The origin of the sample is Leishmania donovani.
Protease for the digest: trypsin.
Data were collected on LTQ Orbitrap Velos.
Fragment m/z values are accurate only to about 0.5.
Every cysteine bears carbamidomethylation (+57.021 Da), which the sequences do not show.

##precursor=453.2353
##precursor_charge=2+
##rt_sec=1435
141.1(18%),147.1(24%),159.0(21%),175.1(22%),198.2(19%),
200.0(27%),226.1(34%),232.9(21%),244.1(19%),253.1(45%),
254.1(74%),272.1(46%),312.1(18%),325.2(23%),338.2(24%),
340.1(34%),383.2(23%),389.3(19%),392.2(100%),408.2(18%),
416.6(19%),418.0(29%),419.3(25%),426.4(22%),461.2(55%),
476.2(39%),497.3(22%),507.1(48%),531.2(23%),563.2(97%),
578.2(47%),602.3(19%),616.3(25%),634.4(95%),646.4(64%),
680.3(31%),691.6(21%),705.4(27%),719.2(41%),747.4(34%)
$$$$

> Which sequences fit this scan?
ASLASEEAK (prob. 0.99)

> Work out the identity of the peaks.
b2-18 (141.1) | y1 (147.1) | b2 (159.0) | y2-18 (200.0) | a3 (244.1) | b3-18 (254.1) | b3 (272.1) | b4-18 (325.2) | y8^2+ (418.0) | y4 (476.2) | y5 (563.2) | y6-18 (616.3) | y6 (634.4) | y7 (747.4)

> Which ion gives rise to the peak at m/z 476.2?
m/z 476.2 is identified as y4, representing the last 4 residues (EEAK), charge 1+.

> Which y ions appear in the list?
y1, y4, y5, y6, y7 and y8.

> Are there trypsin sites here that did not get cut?
None.

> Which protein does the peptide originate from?
Uncharacterized protein (CGC21_25970, E9BQS7), residues 142 to 150; it is shared, with other genes numbering 2.